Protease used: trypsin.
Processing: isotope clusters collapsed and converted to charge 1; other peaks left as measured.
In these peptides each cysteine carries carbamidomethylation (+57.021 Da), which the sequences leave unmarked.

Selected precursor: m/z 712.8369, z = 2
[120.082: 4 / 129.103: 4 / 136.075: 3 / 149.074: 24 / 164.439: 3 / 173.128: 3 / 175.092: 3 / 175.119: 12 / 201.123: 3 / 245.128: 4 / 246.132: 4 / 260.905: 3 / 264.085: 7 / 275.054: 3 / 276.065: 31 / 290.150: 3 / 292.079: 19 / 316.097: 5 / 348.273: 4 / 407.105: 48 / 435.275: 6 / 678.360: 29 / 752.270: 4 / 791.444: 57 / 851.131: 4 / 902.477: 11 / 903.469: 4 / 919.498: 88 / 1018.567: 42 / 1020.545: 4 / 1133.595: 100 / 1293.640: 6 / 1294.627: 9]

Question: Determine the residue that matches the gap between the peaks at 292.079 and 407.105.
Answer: The gap amounts to 115.026; the matching residue is aspartate (D) at residue mass 115.027.

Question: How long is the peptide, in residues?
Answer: The peptide is 11 residues long.

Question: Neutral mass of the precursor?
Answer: 1423.659 Da, from (m/z − 1.00728) × 2.

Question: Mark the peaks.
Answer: 120.082 imm F, 175.119 y1, 264.085 a2, 276.065 internal CD, 292.079 b2, 407.105 b3, 435.275 y3, 678.360 y5, 791.444 y6, 902.477 y7-17, 919.498 y7, 1018.567 y8, 1133.595 y9, 1293.640 y10

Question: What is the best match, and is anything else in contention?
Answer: MCDVQLNEFLR 99%